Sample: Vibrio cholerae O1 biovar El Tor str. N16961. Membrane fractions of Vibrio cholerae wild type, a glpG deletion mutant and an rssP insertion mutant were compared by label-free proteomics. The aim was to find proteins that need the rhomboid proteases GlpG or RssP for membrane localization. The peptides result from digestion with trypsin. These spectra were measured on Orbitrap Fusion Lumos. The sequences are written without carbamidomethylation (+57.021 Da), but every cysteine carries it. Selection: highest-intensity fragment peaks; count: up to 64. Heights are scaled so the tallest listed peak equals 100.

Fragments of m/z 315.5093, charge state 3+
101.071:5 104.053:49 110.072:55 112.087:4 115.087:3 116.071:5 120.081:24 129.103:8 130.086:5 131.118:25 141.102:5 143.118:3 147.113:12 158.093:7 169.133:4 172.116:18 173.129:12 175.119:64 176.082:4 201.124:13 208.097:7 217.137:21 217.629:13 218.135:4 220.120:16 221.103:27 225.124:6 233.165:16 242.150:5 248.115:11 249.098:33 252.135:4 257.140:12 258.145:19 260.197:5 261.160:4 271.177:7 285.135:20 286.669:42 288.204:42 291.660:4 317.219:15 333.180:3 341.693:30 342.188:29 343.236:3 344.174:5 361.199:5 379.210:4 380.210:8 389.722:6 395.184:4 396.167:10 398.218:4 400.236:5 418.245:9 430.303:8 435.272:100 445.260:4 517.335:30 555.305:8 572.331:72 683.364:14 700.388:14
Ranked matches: {"MLQHFIR": 0.99}
Modified residues: none; Molecular formula: C43H69N13O9S; Calculated mass: 943.5062 Da; Bond coverage: 5 of 6; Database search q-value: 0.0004; Protein: Cell shape-determining protein MreB (mreB, H9L4S9); Position in protein: 90-96; Taxon: Vibrio cholerae; Residues the ladder does not order: M1-L2
Fragment ions:
101.071 5 imm. Q
104.053 49 imm. M
110.072 55 imm. H
112.087 4 imm. R-17
115.087 3 ?
116.071 5 ?
120.081 24 imm. F
129.103 8 ?
130.086 5 ?
131.118 25 ?
141.102 5 ?
143.118 3 ?
147.113 12 ?
158.093 7 y1-17
169.133 4 ?
172.116 18 ?
173.129 12 ?
175.119 64 y1
176.082 4 ?
201.124 13 ?
208.097 7 ?
217.137 21 a2
217.629 13 ?
218.135 4 ?
220.120 16 ?
221.103 27 ?
225.124 6 ?
233.165 16 int. FI-28
242.150 5 int. LQ
248.115 11 ?
249.098 33 ?
252.135 4 ?
257.140 12 int. HF-28
258.145 19 ?
260.197 5 ?
261.160 4 int. FI
271.177 7 y2-17
285.135 20 int. HF
286.669 42 y4^2
288.204 42 y2
291.660 4 ?
317.219 15 ?
333.180 3 ?
341.693 30 ?
342.188 29 y5-17^2
343.236 3 ?
344.174 5 ?
361.199 5 ?
379.210 4 int. LQH
380.210 8 ?
389.722 6 ?
395.184 4 ?
396.167 10 ?
398.218 4 int. HFI
400.236 5 ?
418.245 9 y3-17
430.303 8 ?
435.272 100 y3
445.260 4 ?
517.335 30 ?
555.305 8 y4-17
572.331 72 y4
683.364 14 y5-17
700.388 14 y5